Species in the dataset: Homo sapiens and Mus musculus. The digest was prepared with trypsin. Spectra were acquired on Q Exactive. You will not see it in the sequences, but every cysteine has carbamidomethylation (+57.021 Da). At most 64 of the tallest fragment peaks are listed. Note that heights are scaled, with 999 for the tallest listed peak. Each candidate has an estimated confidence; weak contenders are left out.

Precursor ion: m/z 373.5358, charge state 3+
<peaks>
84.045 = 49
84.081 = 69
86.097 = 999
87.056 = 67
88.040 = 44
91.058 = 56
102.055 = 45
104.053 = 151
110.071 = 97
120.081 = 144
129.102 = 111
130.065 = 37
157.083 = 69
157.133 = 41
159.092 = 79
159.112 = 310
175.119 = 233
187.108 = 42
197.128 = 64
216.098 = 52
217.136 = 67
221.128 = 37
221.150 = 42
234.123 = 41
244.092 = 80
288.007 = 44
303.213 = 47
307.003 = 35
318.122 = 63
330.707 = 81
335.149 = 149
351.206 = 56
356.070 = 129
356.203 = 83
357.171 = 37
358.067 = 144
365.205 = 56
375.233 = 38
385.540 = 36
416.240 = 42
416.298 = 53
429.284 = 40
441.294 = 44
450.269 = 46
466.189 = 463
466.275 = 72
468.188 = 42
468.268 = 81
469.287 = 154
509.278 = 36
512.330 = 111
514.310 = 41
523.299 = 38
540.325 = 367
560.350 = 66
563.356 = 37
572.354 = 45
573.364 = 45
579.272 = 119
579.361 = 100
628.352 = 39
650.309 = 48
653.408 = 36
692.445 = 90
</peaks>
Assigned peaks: y1 (175.12), y2 (335.15), y3 (466.19), y4 (579.27), y5 (650.31), b3 (356.20), b4 (469.29), b5 (540.33), b6 (653.41), y2-17 (318.12), b5-17 (523.30), a4 (441.29), a5 (512.33), immonium Q-17 (84.05), immonium L/I (86.10), immonium M (104.05)
Proposed peptides:
1) QRALAIMCR, probability 0.99
Calculated mass: 1117.5849 Da
Precursor mass error: +0.6 ppm
Cleavages seen: 6 of 8
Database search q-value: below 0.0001